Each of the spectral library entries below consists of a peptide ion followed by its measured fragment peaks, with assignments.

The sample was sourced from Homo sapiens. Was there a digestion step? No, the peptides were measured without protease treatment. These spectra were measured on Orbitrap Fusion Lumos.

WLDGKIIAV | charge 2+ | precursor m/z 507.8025
104.0709,98;
104.1073,62;
118.0866,178 y_1;
120.0811,98;
122.0815,148;
129.1026,393;
130.0654,85;
132.0812,120;
143.1184,75;
152.0570,134;
159.0920,633 immonium W;
170.0606,302;
178.1508,299;
184.0738,132;
187.0870,70;
189.1238,381 y_2;
200.1436,173;
255.1499,401;
272.1766,999 a_2;
283.1443,123;
300.1716,219 b_2;
301.1515,130 internal DGK;
331.1551,90;
367.1761,180;
371.2404,68;
396.2252,90;
398.1721,79;
399.7484,90;
414.2360,459 internal LDGK;
429.1320,84;
453.3020,70;
457.7016,115;
485.2739,63;
489.3188,83;
490.1850,98;
490.2219,136;
490.2447,88;
490.3032,82;
499.3251,82;
522.0363,63;
527.3205,639;
570.3633,73;
583.2899,121 b_5-NH3;
598.3577,358;
600.3160,90 b_5;
600.4097,166 y_6;
640.4054,284;
696.3741,165 b_6-NH3;
697.4269,85 y_7-H2O;
711.4428,179;
713.4008,220 b_6;
715.4375,940 y_7;
781.4627,138;
788.4272,106;
809.4582,142 b_7-NH3;
826.4857,270 b_7;
828.5221,628 y_8;
852.5017,256;
869.5267,70 a_8;
880.4962,96 b_8-NH3;
897.5222,196 b_8;
915.3995,342;
997.5745,765;
1014.4560,557
Chance of being right: 99%

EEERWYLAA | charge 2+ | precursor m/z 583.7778
102.0553,29 a_1;
120.0812,23;
122.0816,13;
129.1027,43;
130.0655,37;
136.0762,177 immonium Y;
157.1339,24 internal LA-CO;
161.0926,321 y_2;
178.1510,21;
182.0818,34;
184.0739,19;
185.1290,64 internal LA;
201.0877,14;
231.0983,31 a_2;
241.0826,23 b_2-H2O;
248.1078,36;
249.1605,20 internal YL-CO;
259.0934,23 b_2;
260.1079,13;
274.1771,25 y_3;
277.1556,21 internal YL;
317.1765,22;
322.1561,17;
523.2429,21;
526.2274,40 b_4-H2O;
543.2539,17;
544.2379,49 b_4;
566.2377,13;
600.2755,32;
607.3006,12;
684.3127,56;
702.3223,17 a_5;
712.3075,183 b_5-H2O;
730.3181,124 b_5;
746.3162,25;
748.3799,48;
764.3342,29;
779.4224,14 y_6;
819.4171,26;
821.4528,19;
830.3484,23;
847.3750,296;
865.3865,397 a_6;
875.3709,460 b_6-H2O;
877.4223,55;
893.3815,848 b_6;
908.4647,90 y_7;
914.4395,17;
919.3980,14;
925.4482,22;
933.4723,16;
936.4236,29;
948.4561,39;
960.4599,96;
964.4189,48;
978.4704,417 a_7;
988.4547,387 b_7-H2O;
1006.4650,999 b_7;
1038.5276,16;
1049.5071,62 a_8;
1059.4913,52 b_8-H2O;
1077.5020,147 b_8;
1165.5869,17;
1166.6332,41
Chance of being right: 99%

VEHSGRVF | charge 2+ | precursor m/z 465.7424
110.0716,92 immonium H;
120.0810,11 immonium F;
129.1025,127;
166.0867,11 y_1;
178.1520,24;
201.1239,99 a_2;
225.0988,14 internal HS;
226.1556,19;
229.1189,41 b_2;
249.0988,23 internal EH-H2O;
267.1094,32 internal EH;
278.1542,18;
366.1782,59 b_3;
478.2785,87 y_4;
537.2905,16;
547.3002,11 y_5-H2O;
565.3110,398 y_5;
575.2955,15;
646.3194,11;
666.3353,41 b_6;
684.3600,166 y_6-H2O;
702.3706,999 y_6;
765.4017,22 b_7;
783.4127,29;
795.3914,30;
813.4017,192 y_7-H2O;
816.4543,12;
831.4139,213 y_7;
895.4454,19;
912.4713,52;
929.5370,29;
930.4810,284 parent;
930.5209,15;
1118.5853,15;
1484.9437,18
Chance of being right: 99%

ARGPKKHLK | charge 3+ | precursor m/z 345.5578
110.0716,664 immonium H;
122.0814,72;
127.0869,50;
129.1025,999 y_1-H2O;
130.0865,405 y_1-NH3;
140.1184,72;
147.1131,385 y_1;
155.0817,56;
177.6164,116;
178.1538,461;
199.1320,89 y_3²⁺;
207.9711,86;
211.1195,167 b_2-NH3;
219.0928,64;
223.1560,173;
224.0444,199;
226.1558,73;
228.1461,177 b_2;
231.1246,683;
251.0974,57;
251.1508,317;
257.1727,71 a_3;
259.6784,133;
260.1975,111 y_2;
260.8844,262;
266.1621,56;
266.9869,154;
267.1138,152;
269.1616,170;
275.1259,83;
278.8950,132;
283.1775,64 internal GPK;
284.9977,310;
285.1678,394 b_3;
311.1462,100;
319.7093,82 b_6²⁺;
327.0805,58;
327.9267,113;
354.2259,56;
365.7277,105;
366.2443,66;
379.2460,69 y_3-H2O;
397.2570,238 y_3;
399.2475,249;
439.2786,54 internal RGPK;
507.3427,55 y_4-H2O;
510.3161,397 b_5;
525.3522,115 y_4;
527.3425,430;
530.3216,54;
620.4013,72 b_6-H2O;
621.3848,72 b_6-NH3;
638.4116,597 b_6;
747.4752,338 a_7;
757.4598,879 b_7-H2O;
775.4708,253 b_7;
793.4810,142;
843.5338,159;
860.5598,795 a_8;
870.5436,194 b_8-H2O;
888.5552,315 b_8;
906.5657,459;
1016.6505,378;
1034.6605,775 parent
Chance of being right: 99%